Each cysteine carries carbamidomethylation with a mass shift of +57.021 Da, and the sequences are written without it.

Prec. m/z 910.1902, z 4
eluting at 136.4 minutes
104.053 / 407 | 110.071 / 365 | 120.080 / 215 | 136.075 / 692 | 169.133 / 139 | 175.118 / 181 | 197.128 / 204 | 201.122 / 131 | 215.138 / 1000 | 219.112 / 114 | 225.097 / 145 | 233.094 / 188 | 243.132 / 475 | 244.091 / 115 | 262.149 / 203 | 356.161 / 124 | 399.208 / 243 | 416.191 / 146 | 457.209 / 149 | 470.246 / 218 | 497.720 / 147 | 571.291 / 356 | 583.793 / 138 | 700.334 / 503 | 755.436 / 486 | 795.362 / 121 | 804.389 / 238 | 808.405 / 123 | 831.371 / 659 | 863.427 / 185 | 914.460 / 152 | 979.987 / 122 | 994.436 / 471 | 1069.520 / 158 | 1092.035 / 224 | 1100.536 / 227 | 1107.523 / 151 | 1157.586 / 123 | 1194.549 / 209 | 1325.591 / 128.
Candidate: EIMTPVSHVAGITQHQNLQDIMSLYMETAHSR (confidence 90%)
Molecular formula: C155H249N45O50S3
Calculated monoisotopic mass: 3636.7487 Da
Precursor mass error: -4.7 ppm
Bonds covered: 13 of 31
Residues whose order the peaks leave open: E1-I2, M3-D20
Ion assignments:
104.053 → immonium M
110.071 → immonium H
136.075 → immonium Y
169.133 → PV-CO internal
175.118 → y(1)
197.128 → PV internal
201.122 → SL internal
215.138 → a(2)
225.097 → SH internal
233.094 → MT internal
243.132 → b(2)
244.091 → QD internal
262.149 → y(2)
356.161 → b(3)-H2O
399.208 → y(3)
416.191 → y(7)++
457.209 → b(4)-H2O
470.246 → y(4)
497.720 → y(8)++
571.291 → y(5)
700.334 → y(6)
831.371 → y(7)
994.436 → y(8)
1092.035 → b(20)-NH3++
1100.536 → b(20)++
1107.523 → y(9)
1194.549 → y(10)
1325.591 → y(11)

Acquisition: The protein sample was treated with trypsin for digestion. The fragmentation method was HCD, and the measurements were made on Q Exactive.